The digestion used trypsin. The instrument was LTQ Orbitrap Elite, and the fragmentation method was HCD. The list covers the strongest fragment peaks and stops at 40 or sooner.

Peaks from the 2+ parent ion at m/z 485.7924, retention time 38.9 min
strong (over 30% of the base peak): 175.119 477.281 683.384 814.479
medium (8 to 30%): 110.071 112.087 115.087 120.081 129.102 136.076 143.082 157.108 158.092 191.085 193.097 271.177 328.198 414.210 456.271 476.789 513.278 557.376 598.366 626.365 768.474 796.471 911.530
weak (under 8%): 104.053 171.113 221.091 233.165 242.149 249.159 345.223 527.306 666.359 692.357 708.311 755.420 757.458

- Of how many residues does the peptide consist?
  8 amino acid residues.

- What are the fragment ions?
  y1 +R = 175.12, y3 +GI = 345.22, y5 +VL = 557.38, y7 +QE = 814.48, b3 +RQE = 414.21, b4 +V = 513.28, b5 +L = 626.37, b6 +G = 683.38, b7 +I = 796.47, y1-H2O = 157.11, y1-NH3 = 158.09, y2-NH3 = 271.18, y3-NH3 = 328.20, b6-NH3 = 666.36, a5 = 598.37, a7 = 768.47, prec-H2O 2+ = 476.79, prec-NH3 2+ = 477.28, int. LG = 171.11, imm. R-NH3 = 112.09

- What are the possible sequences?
    RQEVLGIR (very high)